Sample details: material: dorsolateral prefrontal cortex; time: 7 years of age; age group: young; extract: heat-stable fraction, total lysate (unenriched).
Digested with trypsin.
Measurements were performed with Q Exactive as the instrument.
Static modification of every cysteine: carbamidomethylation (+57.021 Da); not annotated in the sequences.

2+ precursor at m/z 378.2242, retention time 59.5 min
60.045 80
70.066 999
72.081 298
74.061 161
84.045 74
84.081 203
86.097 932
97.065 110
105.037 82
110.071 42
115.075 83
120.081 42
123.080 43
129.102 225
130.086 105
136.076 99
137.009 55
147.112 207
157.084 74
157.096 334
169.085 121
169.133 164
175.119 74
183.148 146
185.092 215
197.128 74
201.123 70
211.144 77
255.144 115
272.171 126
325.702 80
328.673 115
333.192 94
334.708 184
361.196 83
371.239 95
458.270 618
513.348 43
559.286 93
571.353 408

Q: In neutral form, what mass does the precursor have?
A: The m/z less the proton mass (1.00728), all multiplied by 2, is 754.434 Da.

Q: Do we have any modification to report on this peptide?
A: Negative.

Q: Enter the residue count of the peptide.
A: It has 7 residues.

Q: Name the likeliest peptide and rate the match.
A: SPLSVPR
Confidence: 99%

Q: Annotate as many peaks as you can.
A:
ion	m/z
P immonium	70.066
L/I immonium	86.097
y4	458.270
y5	571.353
a2	157.096
V immonium	72.081
b2	185.092
y6^2	334.708
VP-28 internal	169.133
PL-28 internal	183.148
y2	272.171
y2-17	255.144
y3	371.239
a1	60.045
y6-18^2	325.702
PL internal	211.144
VP internal	197.128
y1	175.119
LS internal	201.123

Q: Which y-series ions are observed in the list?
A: y1, y2, y3, y4, y5 and y6.

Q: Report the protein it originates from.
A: Phosphatidylinositol-3-phosphatase SAC1 (Sacm1l, Q9ES21, Rattus norvegicus), residues 511 to 517; it is shared, with other genes numbering 5.

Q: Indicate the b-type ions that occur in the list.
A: b2.

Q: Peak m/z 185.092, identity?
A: m/z: 185.092 | Ion: b2 | Description: the first 2 residues (SP), charge 1+